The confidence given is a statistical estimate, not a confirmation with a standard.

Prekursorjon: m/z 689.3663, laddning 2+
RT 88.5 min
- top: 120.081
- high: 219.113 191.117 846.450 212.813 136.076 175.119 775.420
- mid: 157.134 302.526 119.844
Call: FAEALAMVEVAAR, probability 0.90
PTMs: none | Chemical formula: C61H100N16O18S | Calculated mass: 1376.7122 Da | Explained intensity: 66% | Backbone bonds with an ion: 4 of 12
Fragment matches: 120.081 = F immonium; 219.113 = b(2); 191.117 = a(2); 846.450 = y(8); 175.119 = y(1); 775.420 = y(7)

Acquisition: The sample derives from Microbacterium sp. LEw-1055. Shotgun proteomics of the bacterium Microbacterium lemovicicum Viu22 exposed to 10 µM uranyl nitrate versus an untreated control, sampled at 30 min, 4 h and 24 h. Proteins were identified against a database derived from the strain's complete genome. Sample details: strain: Viu22. Proteins were subjected to digestion with trypsin. The mass spectrometer was Q Exactive HF.